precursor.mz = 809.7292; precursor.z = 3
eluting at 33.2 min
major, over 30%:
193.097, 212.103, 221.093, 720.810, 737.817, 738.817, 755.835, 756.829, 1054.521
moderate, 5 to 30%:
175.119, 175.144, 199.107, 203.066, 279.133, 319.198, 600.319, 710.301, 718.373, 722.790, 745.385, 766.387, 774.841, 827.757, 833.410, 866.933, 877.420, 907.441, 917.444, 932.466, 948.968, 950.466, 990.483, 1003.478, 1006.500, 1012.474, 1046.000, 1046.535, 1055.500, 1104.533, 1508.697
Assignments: y6+ 718.37; y7+ 833.41; y8+ 932.47; y10+ 1104.53; y16++ 948.97; y18++ 1054.52; b2+ 221.09; y15-NH3++ 866.93; y18-NH3++ 1046.00; b18-H2O++ 1003.48; a2+ 193.10; int(PNFQL) 600.32
Sequence: GYVPNFQLFEKGDVN[Deamidated]GEKEQK [0.90]
Modified residues: deamidation on N15
Elemental formula: C109H163N27O36
Theoretical neutral mass: 2426.1754 Da
Mass error: -4.0 ppm
Share of listed intensity explained: 29%
Backbone bonds with an ion: 7 of 20
Observed mass: 2426.166 Da
Order taken from the database: G1-Y2, P4-N5, F6-K11, G12-D13, G16-K21

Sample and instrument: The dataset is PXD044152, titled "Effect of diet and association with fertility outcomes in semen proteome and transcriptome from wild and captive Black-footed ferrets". Sampled organism(s): Mustela nigripes. Experimental condition: material: semen (pooled by diet group); method: C18 nanoLC 60 min, Orbitrap Exploris 480, data-dependent acquisition. Cleavage enzyme: trypsin.